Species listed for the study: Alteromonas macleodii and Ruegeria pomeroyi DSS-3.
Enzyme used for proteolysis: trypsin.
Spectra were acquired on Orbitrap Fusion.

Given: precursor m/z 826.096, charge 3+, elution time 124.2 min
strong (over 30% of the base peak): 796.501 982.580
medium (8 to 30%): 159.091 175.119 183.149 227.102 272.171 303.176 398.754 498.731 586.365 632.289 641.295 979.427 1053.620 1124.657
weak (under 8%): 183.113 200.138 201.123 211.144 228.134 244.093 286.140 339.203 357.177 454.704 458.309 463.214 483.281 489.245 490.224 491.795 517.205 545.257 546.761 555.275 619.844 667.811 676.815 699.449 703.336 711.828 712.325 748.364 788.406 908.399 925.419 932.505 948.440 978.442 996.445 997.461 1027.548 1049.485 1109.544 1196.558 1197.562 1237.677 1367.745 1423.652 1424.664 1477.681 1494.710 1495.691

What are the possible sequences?
1) QVEGHTIC[Carbamidomethyl]ALGDAAAWPIQGLIR (99%)

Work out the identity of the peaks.
159.091 = W immonium, 175.119 = y1, 183.149 = PI-CO internal, 200.138 = a2, 211.144 = PI internal, 228.134 = b2, 244.093 = GDA internal, 286.140 = VEG internal, 339.203 = PIQ internal, 357.177 = b3, 398.754 = y7^2, 454.704 = b8-NH3^2, 458.309 = y4, 463.214 = b8^2, 483.281 = y8-NH3^2, 490.224 = b9-NH3^2, 491.795 = y8^2, 498.731 = b9^2, 546.761 = b10-NH3^2, 555.275 = b10^2, 586.365 = y5, 632.289 = b12-H2O^2, 641.295 = b12^2, 667.811 = b13-H2O^2, 676.815 = b13^2, 699.449 = y6, 703.336 = b14-H2O^2, 712.325 = b14^2, 748.364 = b7-NH3, 796.501 = y7, 908.399 = b8-NH3, 925.419 = b8, 978.442 = b9-H2O, 979.427 = b9-NH3, 982.580 = y8, 996.445 = b9, 1053.620 = y9, 1109.544 = b10, 1124.657 = y10, 1367.745 = y13, 1423.652 = b14, 1424.664 = b14+i, 1477.681 = b15-NH3, 1494.710 = b15